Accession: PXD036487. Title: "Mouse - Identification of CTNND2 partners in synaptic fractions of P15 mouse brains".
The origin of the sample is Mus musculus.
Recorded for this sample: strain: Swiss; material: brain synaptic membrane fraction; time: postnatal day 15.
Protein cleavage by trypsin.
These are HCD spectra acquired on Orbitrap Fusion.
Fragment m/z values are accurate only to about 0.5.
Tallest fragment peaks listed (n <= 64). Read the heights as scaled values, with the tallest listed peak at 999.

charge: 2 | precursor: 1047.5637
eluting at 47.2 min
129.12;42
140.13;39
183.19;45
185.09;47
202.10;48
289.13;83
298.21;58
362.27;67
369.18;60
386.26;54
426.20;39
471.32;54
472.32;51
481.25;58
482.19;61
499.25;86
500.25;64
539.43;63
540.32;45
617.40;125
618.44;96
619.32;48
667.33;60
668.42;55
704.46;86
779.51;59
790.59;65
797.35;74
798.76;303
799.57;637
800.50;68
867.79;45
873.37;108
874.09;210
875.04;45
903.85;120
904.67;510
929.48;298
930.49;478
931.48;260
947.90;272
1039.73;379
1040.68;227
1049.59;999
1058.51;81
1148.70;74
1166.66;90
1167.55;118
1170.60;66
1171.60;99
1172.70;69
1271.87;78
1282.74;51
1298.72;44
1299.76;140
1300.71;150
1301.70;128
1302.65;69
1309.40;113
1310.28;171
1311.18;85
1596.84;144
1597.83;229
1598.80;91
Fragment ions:
362.27: y3 +SKK
617.40: y6 +PSA
704.46: y7 +S
929.48: y9 +PQ
1170.60: y11 +LQ
1298.72: y12 +Q
798.76: y15²⁺ +PSI
903.85: y17²⁺ +PL
202.10: b2 +SN
289.13: b3 +S
386.26: b4 +P
499.25: b5 +L
129.12: y1-H2O
185.09: b2-NH3
369.18: b4-NH3
481.25: b5-H2O
482.19: b5-NH3
779.51: b8-NH3
1148.70: b11-NH3
471.32: a5
Proposed peptide: SNSPLPSIQLQPQSPSASKK
ID confidence: 99%
Alternative assignments: none
PTMs: none; Formula: C90H152N26O31; Precursor error: +0.6 ppm; Share of listed intensity explained: 21%; Cleavages seen: 10 of 19; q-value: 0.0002; Measured neutral mass: 2093.113 Da